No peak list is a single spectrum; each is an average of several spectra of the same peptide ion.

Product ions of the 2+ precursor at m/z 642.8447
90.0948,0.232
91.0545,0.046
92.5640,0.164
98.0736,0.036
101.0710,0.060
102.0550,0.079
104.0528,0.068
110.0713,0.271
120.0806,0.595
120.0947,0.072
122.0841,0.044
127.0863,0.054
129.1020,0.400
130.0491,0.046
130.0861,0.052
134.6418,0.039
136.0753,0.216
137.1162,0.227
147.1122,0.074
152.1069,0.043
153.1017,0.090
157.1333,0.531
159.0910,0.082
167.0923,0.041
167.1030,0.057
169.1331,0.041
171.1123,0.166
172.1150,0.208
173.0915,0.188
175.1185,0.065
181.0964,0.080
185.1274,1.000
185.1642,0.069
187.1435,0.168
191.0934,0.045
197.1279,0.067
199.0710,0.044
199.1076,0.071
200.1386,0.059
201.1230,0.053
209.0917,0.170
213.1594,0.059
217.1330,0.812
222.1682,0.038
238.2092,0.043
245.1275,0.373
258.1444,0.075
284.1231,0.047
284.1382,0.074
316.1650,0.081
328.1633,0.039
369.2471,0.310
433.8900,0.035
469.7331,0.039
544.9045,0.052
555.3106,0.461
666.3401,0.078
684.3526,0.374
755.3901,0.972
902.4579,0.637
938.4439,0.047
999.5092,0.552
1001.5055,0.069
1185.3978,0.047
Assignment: LATPFAEGEALR(+10.01)
ID confidence: almost certain
Modifications: a heavy SILAC label on R12
Formula: C51[13C]6H91N11[15N]4O18
Calculated monoisotopic mass: 1283.6749 Da
Explained intensity: 64%
Protein match: Uncharacterized protein YbiB (ybiB, P30177)
Species: Escherichia coli
Order not fixed by the main ion series: L1-A2, G8-E9, A10-R12
Ion assignments: 102.0550 -> imm. E; 120.0806 -> imm. F; 157.1333 -> a(2)+; 171.1123 -> int TP-CO; 173.0915 -> int AT; 181.0964 -> int TP-H2O; 185.1274 -> b(2)+; 199.1076 -> int TP; 217.1330 -> int PF-CO; 245.1275 -> int PF; 316.1650 -> int PFA; 369.2471 -> y(3)+; 555.3106 -> y(5)+; 666.3401 -> y(6)-H2O+; 684.3526 -> y(6)+; 755.3901 -> y(7)+; 902.4579 -> y(8)+; 999.5092 -> y(9)+

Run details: Taxonomy: Escherichia coli. Peptide fragmentation: HCD.